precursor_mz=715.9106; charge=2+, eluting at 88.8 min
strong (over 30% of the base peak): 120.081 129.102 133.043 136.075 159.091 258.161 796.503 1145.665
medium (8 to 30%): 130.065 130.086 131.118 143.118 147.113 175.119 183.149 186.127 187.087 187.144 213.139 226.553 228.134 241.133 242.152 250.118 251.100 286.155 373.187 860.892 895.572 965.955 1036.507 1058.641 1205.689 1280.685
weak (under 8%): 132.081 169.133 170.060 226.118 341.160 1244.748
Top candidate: WVSYVPQVLLAR - 90% / WVSYVPQVLIAR - 10%
Calculated monoisotopic mass: 1429.8082 Da
Precursor mass error: -1.1 ppm
From protein: Aspartate/tyrosine/aromatic aminotransferase (Ferpe_1083, H9UCE5)
Location: 121-132
Termini: one end was not made by the enzyme
Order not fixed by the main ion series: P6-A11
Marked peaks (first sequence): 136.075 Y immonium; 159.091 W immonium; 175.119 y1; 226.118 internal PQ; 228.134 internal QV; 251.100 internal SY; 258.161 a2; 286.155 b2; 373.187 b3; 796.503 y7; 895.572 y8; 1058.641 y9; 1145.665 y10; 1244.748 y11

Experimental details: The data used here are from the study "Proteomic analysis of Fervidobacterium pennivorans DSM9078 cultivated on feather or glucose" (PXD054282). Sampled organism(s): Fervidobacterium pennivorans DSM 9078. Conditions of this sample: strain: DSM 9078; genome: CP003260. The sample was digested using trypsin. The peptides were measured on Orbitrap Exploris 480.